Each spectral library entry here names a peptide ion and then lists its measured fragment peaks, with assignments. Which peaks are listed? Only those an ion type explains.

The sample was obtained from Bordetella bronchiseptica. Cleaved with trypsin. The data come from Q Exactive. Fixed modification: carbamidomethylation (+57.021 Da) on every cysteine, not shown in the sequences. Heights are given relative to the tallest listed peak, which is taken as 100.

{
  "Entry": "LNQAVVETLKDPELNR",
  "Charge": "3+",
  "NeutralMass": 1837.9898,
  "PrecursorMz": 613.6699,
  "mz_array": [101.071,102.055,158.092,175.119,211.107,228.134,289.161,299.170,314.144,339.165,402.245,458.258,611.315,628.340,657.352,743.371,871.458,1085.598,1214.621,1313.715],
  "intensity_array": [31,8,10,43,13,17,7,8,10,7,10,8,6,100,7,17,16,12,7,6],
  "label": ["immonium Q","immonium E","y1-NH3","y1","b2-NH3","b2","y2","internal QAV","internal NQA","b3-NH3","y3","internal TLKD","y5-NH3","y5","y11++","y6","y7","y9","y10","y11"]
}
Est. probability: 0.99